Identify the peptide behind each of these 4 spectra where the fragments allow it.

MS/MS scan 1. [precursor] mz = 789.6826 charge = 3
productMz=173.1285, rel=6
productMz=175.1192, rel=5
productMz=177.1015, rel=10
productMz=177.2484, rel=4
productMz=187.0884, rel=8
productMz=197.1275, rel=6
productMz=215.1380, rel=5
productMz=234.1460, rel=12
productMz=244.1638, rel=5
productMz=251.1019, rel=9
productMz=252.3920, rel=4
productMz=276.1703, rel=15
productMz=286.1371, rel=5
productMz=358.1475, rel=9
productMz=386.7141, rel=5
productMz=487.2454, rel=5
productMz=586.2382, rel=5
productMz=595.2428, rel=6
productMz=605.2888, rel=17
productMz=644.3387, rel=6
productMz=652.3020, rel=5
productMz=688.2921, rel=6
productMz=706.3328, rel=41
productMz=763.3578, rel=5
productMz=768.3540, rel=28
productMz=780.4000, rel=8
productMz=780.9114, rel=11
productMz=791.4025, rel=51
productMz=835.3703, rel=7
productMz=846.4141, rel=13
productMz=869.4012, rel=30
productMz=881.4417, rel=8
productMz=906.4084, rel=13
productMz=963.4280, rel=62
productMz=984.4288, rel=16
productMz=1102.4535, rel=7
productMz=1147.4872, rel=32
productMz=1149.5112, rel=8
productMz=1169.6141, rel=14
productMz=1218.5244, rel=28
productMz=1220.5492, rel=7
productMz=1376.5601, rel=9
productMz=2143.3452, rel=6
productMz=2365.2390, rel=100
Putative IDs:
1) YH(cam)TFTAGAGWAYDYGTAQDSK, uncertain, 45%
2) (cam)-YHTFTAGAGWAYDYGTAQDSK, outside chance, 25%
Annotation (top candidate): 234.15: y2, 358.15: b2, 706.33: y7, 835.37: b7, 869.40: y8, 906.41: b8, 963.43: b9, 984.43: y9, 1147.49: y10, 1149.51: b10, 1218.52: y11, 1220.55: b11

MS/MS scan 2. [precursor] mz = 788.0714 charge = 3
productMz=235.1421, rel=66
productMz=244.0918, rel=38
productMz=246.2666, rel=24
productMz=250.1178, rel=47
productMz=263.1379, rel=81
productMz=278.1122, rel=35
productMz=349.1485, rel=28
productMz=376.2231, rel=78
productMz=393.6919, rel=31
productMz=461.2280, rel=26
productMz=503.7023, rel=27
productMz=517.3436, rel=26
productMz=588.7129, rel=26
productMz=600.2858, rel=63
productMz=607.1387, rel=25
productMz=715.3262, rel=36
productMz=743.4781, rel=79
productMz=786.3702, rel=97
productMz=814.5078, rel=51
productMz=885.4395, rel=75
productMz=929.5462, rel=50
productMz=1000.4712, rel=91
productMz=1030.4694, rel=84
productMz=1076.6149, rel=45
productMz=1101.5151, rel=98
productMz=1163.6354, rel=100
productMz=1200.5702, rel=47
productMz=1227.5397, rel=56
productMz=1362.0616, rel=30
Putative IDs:
1) (cam)-KGTNAEGAVDQASFDAGIANIKK, outside chance, 25%
2) KGTNAE(cam)GAVDQASFDAGIANIKK, outside chance, 5%
Annotation (top candidate): 244.09: int(DQ), 393.69: b8²⁺, 600.29: b12²⁺, 715.33: b7, 743.48: y7, 786.37: b8, 814.51: y8, 885.44: b9, 929.55: y9, 1000.47: b10, 1076.61: y10, 1163.64: y11

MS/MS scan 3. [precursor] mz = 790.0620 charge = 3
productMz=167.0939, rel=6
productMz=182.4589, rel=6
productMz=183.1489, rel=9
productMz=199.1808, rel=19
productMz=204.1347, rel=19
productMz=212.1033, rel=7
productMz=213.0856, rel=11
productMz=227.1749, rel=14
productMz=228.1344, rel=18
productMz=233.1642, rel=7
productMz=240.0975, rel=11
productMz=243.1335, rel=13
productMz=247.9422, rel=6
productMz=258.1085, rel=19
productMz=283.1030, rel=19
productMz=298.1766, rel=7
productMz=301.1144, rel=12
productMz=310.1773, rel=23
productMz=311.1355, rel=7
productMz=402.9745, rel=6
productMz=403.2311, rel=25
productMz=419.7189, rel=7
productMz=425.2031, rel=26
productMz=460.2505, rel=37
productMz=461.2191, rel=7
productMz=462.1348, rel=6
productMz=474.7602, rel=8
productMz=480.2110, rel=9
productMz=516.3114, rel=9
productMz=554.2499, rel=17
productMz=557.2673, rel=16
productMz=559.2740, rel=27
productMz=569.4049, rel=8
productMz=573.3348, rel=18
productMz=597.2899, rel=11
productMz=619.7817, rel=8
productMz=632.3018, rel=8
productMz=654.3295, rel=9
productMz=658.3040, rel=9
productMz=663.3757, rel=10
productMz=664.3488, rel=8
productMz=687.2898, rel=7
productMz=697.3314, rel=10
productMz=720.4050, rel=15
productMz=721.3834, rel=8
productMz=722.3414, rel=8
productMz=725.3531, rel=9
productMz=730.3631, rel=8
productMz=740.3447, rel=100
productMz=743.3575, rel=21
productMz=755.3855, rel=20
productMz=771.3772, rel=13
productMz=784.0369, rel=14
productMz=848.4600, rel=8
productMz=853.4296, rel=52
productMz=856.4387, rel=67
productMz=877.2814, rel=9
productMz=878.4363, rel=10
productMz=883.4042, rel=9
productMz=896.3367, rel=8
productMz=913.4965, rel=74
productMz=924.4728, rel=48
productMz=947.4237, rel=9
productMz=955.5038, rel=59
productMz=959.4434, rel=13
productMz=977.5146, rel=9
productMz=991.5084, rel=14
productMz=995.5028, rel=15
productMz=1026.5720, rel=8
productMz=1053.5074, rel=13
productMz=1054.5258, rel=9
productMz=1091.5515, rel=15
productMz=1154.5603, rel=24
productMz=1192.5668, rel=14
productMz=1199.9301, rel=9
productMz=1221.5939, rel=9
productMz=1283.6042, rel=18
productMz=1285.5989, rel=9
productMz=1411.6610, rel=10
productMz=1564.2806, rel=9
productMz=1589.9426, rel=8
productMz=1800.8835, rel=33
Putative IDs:
1) KEETAPSLVQETEAISVEDYK with an M+2 precursor, secure, 99%
Formula: C102H164N24O40; Source protein: Ribonucleoside-diphosphate reductase (SAMN05444388_11141, A0A1M5T9S9); Taxon: Flavobacterium johnsoniae; Residues whose order the peaks leave open: K1-A5, P6-S7, S16-V17, Y20-K21
Annotation: 228.13: int(VQ), 240.10: int(QE-H2O), 258.11: int(QE), 298.18: int(PSL), 310.18: y2, 419.72: b8-H2O²⁺, 425.20: y3, 554.25: y4, 559.27: b5, 697.33: y12-H2O²⁺, 722.34: y6-H2O, 725.35: b7-H2O, 740.34: y6, 743.36: b7, 853.43: y7, 856.44: b8, 924.47: y8, 955.50: b9, 1053.51: y9, 1054.53: y9 isotope, 1154.56: y10, 1283.60: y11, 1411.66: y12

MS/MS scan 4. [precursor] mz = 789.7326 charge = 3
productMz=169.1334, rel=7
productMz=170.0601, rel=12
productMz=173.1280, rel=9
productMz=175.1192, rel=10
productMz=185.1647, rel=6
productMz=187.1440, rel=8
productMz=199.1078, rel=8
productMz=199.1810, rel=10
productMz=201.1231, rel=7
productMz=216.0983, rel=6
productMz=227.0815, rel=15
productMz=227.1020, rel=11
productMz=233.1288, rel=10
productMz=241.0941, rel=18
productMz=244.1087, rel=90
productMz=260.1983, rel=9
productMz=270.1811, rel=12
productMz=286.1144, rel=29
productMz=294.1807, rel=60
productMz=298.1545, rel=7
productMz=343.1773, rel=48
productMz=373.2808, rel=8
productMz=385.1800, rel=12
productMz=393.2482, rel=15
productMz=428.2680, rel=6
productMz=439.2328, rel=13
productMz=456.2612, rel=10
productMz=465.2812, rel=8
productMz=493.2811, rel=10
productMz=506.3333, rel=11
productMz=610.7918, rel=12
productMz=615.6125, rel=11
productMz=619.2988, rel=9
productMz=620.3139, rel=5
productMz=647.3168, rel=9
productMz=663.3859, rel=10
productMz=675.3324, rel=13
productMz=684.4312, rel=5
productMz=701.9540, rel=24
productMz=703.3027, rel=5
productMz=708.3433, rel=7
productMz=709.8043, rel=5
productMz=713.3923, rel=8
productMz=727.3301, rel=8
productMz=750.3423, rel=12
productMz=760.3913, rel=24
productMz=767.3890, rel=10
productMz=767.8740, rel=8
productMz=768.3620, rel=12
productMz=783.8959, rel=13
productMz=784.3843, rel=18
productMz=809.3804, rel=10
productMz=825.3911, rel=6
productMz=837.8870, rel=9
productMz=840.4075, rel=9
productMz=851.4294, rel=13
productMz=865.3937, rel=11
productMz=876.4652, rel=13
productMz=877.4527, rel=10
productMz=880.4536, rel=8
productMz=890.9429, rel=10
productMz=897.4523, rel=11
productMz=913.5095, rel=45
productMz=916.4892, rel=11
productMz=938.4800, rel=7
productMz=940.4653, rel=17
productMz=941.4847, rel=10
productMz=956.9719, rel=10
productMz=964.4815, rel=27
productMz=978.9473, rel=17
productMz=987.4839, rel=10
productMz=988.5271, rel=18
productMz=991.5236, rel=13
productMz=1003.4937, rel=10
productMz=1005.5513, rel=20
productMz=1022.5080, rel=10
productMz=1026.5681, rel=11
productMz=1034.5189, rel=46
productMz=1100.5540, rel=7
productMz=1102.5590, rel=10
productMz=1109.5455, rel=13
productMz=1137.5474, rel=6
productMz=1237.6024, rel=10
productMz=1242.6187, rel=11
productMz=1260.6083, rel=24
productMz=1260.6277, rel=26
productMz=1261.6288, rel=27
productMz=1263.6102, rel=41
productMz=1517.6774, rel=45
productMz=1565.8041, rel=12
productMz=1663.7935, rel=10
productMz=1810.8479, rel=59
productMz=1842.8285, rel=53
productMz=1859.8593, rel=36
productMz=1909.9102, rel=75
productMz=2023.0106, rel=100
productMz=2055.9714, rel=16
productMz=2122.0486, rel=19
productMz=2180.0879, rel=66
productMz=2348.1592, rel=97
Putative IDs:
1) WGVLVFERDHYNNNDIVFK with an M+2 precursor, probable, 95%
Formula: C110H157N29O30; Source protein: Conserved repeat domain protein (Fjoh_3952, A5FCV7); Taxon: Flavobacterium johnsoniae; Residues whose order the peaks leave open: W1-G2, R8-D9, Y11-D15, F18-K19
Annotation: 244.11: b2, 270.18: int(GVL), 294.18: y2, 343.18: b3, 393.25: y3, 428.27: a4, 456.26: b4, 506.33: y4, 620.31: b10²⁺, 750.34: b12-NH3²⁺, 767.87: y12²⁺, 1003.49: y16-NH3²⁺, 1102.56: b9, 1109.55: y9-NH3, 1263.61: y10, 1663.79: y13, 1810.85: y14, 1842.83: b15-NH3, 1859.86: b15, 1909.91: y15, 2023.01: y16, 2122.05: y17

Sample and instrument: Taxonomy: Flavobacterium johnsoniae. The study asks which PorP/SprF-like shuttle proteins recognize Type B C-terminal domains (CTDs) of type IX secretion substrates in Flavobacterium johnsoniae. Strains producing sfGFP fused to various CTDs, or periplasmic sfGFP as a control, were cross-linked and anti-GFP pull-downs were analysed by label-free quantitative proteomics, with three biological replicates each injected three times. Cells cross-linked with DSSO, lysed in DDM, anti-GFP agarose pull-down, short SDS-PAGE stacking, in-gel trypsin digest; nanoLC C18 50 cm, Q Exactive Plus, data-dependent top-10 HCD, label-free quantification. The enzyme used for digestion was trypsin. What were the spectra measured on? Q Exactive Plus. Note that fragments of known charge are reported as if singly charged.